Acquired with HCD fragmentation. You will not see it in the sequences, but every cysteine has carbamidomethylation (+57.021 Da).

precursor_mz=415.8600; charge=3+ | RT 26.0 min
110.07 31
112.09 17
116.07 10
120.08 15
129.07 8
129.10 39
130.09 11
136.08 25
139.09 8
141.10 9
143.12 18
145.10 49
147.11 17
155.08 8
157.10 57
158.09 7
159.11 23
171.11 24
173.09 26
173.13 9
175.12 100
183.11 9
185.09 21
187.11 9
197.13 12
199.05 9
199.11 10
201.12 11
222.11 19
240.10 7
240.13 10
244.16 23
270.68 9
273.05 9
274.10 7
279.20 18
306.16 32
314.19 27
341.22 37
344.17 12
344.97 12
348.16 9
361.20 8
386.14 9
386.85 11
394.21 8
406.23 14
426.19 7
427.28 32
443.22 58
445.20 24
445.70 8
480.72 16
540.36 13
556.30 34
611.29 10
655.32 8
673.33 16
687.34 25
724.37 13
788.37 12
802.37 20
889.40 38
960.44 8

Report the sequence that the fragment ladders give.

Precursor at m/z 415.8600 and 3+, hence neutral mass 1244.558 Da.

y series, read from the C-terminus, starting from water plus a proton (19.018):
y1 175.12: +156.10 = R
y2 306.16: +131.04 = M
y3 443.22: +137.06 = H
y4 556.30: +113.08 = L/I
y5 687.34: +131.04 = M
y6 802.37: +115.03 = D
y7 889.40: +87.03 = S
y8 960.44: +71.04 = A
Spacing between the final y ion and MH+: 285.13 = a gap consistent with E + R

Putting the steps together: <285.13>ASDMLHMR. This is not a full sequence. L = Leu or Ile.

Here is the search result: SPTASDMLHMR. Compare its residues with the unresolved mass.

Gap 285.13 -> SPT (285.132)
The whole peptide comes to 1244.564 Da, against 1244.558 measured.

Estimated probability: 0.90
Fragment matches: y1 at 175.12, y3 at 443.22, a2 at 157.10, int TA-CO at 145.10, y7 at 889.40, y4 at 556.30, y2 at 306.16, imm. H at 110.07, int TA at 173.09, y5 at 687.34, y7 2+ at 445.20, int PT-CO at 171.11, b2 at 185.09, y6 at 802.37, y3 2+ at 222.11, imm. R-NH3 at 112.09, y8 2+ at 480.72, y5 2+ at 344.17, y10 3+ at 386.85, int PT at 199.11, int TA-H2O at 155.08, y8 at 960.44, y1-NH3 at 158.09, int ASD at 274.10